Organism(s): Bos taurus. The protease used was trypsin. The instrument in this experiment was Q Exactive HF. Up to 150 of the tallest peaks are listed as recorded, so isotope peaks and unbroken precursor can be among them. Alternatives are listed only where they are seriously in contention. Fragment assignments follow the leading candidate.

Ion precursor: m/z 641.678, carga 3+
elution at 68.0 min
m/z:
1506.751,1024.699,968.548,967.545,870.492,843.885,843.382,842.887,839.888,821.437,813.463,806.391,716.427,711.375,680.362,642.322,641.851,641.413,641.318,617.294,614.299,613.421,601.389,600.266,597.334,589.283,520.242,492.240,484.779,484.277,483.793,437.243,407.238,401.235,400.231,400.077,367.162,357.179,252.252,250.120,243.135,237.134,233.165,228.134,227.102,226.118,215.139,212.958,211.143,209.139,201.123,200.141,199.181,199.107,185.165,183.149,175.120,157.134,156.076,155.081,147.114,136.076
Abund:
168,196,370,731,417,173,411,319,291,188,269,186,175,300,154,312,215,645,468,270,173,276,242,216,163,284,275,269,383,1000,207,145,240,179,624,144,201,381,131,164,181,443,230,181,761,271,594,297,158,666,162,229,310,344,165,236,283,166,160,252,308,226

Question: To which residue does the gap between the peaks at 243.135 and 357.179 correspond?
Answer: The gap equals 114.044 and corresponds to asparagine (N), which has a residue mass of 114.043.

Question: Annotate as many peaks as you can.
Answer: 136.076 (imm(Y)), 147.114 (y_1), 215.139 (a_2), 243.135 (b_2), 357.179 (b_3), 367.162 (internal PGPN[+0.9840]), 407.238 (y_7++), 437.243 (internal PIPE), 484.277 (y_9++), 484.779 (y_9++ 13C), 520.242 (b_4), 597.334 (y_11++), 600.266 (b_5-NH3), 601.389 (y_5), 617.294 (b_5), 716.427 (y_6), 813.463 (y_7), 870.492 (y_8), 967.545 (y_9), 968.548 (y_9 13C)

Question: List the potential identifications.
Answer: LENYPIPEPGPN[+0.9840]EVLLK (confidence 0.98)

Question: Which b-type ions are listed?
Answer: b2, b3, b4 and b5.

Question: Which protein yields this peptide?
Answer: Sorbitol dehydrogenase (SORD, Q58D31), residues 21 to 37.